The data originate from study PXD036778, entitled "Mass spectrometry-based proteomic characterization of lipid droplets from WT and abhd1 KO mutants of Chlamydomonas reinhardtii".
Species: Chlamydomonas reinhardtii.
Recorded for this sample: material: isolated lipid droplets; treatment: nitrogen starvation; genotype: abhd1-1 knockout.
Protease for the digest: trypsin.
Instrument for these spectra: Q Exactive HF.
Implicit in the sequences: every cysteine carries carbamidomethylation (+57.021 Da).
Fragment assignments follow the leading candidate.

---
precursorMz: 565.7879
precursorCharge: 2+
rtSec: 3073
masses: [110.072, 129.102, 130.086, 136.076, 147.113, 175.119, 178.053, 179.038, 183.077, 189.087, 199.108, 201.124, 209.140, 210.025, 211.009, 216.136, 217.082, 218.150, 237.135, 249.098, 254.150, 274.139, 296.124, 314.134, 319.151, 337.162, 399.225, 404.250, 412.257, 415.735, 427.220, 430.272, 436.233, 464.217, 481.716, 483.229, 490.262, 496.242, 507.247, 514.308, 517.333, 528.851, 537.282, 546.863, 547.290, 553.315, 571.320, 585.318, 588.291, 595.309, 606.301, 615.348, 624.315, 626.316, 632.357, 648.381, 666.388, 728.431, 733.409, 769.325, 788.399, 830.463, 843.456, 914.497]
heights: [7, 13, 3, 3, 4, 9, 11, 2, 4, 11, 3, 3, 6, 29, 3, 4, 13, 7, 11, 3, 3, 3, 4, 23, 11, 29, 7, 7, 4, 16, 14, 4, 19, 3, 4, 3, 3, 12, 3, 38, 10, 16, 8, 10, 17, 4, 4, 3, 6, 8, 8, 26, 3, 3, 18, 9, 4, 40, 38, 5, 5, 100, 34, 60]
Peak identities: 175.119 [y1 +R] | 615.348 [y5] | 728.431 [y6 +L] | 843.456 [y7 +D] | 914.497 [y8 +A] | 217.082 [b2 +SE] | 189.087 [a2] | 427.220 [internal-DLTP]
Matches:
* SEADLTPLER (99%)
Modifications: none; Chemical formula: C47H79N13O19; Calculated mass: 1129.5615 Da; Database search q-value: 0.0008; Protein match: Uncharacterized protein (CHLRE_01g017050v5, A0A2K3E5T9); Protein positions: 107-116; Organism: Chlamydomonas reinhardtii; Neutral mass: 1129.561 Da